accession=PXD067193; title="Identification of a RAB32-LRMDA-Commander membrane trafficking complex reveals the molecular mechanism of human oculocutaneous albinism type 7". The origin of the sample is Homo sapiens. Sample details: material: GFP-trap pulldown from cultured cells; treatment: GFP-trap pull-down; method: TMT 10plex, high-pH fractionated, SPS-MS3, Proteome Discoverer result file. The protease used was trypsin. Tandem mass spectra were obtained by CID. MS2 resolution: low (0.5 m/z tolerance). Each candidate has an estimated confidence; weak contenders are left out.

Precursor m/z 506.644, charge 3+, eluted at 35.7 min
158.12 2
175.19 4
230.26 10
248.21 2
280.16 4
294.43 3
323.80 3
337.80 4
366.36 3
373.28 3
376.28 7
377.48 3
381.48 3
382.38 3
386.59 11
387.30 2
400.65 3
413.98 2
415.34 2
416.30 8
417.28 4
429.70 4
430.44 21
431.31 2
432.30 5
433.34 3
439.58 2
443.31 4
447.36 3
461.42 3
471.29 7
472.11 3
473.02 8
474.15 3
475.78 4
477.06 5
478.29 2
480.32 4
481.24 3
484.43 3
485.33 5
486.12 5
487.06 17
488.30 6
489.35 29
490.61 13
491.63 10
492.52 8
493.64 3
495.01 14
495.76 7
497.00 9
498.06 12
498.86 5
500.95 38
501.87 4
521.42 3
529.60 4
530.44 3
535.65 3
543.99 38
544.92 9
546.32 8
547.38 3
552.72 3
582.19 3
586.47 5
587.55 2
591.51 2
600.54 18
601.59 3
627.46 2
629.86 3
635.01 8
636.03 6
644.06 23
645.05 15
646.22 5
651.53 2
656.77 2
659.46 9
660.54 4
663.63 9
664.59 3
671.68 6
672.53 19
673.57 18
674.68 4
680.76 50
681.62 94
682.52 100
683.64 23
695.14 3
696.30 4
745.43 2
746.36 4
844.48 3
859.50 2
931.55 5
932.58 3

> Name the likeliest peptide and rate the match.
[TMT6plex]-K[TMT6plex]SGQLNLSGR (0.99)

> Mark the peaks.
- y1, 175.19
- y4, 432.30
- y5, 546.32
- y6, 659.46
- y8, 844.48
- y9, 931.55
- b4, 859.50
- b4^2, 430.44
- b5^2, 487.06
- b6^2, 543.99
- b7^2, 600.54
- b8^2, 644.06
- b9^2, 672.53
- b8-18^2, 635.01
- b9-18^2, 663.63
- precursor-18^3, 500.95
- y5 M+1, 547.38
- y6 M+1, 660.54
- y9 M+1, 932.58

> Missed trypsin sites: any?
1 altogether: after K1.